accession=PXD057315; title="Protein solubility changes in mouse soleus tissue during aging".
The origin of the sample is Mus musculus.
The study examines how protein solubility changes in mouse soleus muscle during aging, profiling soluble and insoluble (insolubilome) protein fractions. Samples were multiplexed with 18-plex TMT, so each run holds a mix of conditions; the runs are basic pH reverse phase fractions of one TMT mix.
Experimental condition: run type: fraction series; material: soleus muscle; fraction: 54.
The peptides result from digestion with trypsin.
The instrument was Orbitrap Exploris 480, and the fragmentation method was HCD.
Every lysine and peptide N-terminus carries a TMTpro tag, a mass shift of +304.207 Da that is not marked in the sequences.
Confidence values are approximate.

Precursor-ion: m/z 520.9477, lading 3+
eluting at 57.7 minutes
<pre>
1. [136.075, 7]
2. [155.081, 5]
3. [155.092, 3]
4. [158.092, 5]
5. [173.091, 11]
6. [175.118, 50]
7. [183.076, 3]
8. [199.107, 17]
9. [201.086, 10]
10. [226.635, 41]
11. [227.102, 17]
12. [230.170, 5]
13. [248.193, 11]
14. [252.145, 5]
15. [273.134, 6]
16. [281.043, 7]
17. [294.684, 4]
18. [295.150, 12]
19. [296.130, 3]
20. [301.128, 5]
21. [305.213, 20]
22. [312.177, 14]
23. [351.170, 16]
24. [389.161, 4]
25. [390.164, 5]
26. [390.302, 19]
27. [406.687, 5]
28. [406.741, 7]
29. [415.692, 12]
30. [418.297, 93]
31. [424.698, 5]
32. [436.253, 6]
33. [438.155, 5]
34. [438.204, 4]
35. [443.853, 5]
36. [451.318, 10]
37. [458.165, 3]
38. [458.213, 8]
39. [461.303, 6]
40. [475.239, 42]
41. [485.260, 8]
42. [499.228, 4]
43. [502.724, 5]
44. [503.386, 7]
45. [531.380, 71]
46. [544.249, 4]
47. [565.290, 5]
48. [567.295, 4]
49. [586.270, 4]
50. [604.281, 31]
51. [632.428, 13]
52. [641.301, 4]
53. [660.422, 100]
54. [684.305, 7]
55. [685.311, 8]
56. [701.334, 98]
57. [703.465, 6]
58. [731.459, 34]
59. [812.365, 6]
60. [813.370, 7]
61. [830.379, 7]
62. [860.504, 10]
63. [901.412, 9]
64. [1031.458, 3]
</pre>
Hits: {"LLEAEPEYHR": "secure, 99%"}
Mods: only the fixed ones | Molecular formula: C64[13C]7H110N16[15N]2O21 | Monoisotopic mass: 1559.8268 Da | Precursor error: -3.6 ppm | Intensity explained: 80% | Bonds covered: 9 of 9 | Protein: KICSTOR complex protein ITFG2 (Itfg2, Q91WI7) | Protein positions: 393-402 | Species: Mus musculus | Residues whose order the peaks leave open: none
Identified fragments: {"imm(Y)": 136.075, "y1-NH3": 158.092, "internal-EA-CO": 173.091, "y1": 175.118, "internal-EA-H2O": 183.076, "internal-EP-CO": 199.107, "internal-EA": 201.086, "internal-EP": 227.102, "internal-YH-CO": 273.134, "y2-NH3": 295.150, "internal-YH": 301.128, "cleaved tag": 305.213, "y2": 312.177, "y5++": 351.170, "internal-PEY": 390.164, "a1": 390.302, "y6-H2O++": 406.687, "y6++": 415.692, "b1": 418.297, "y3-NH3": 458.213, "y3": 475.239, "a2": 503.386, "b2": 531.380, "y4-H2O": 586.270, "y4": 604.281, "a3": 632.428, "b3": 660.422, "y5-NH3": 684.305, "y5": 701.334, "a4": 703.465, "b4": 731.459, "y6-H2O": 812.365, "y6": 830.379, "b5": 860.504, "y7": 901.412}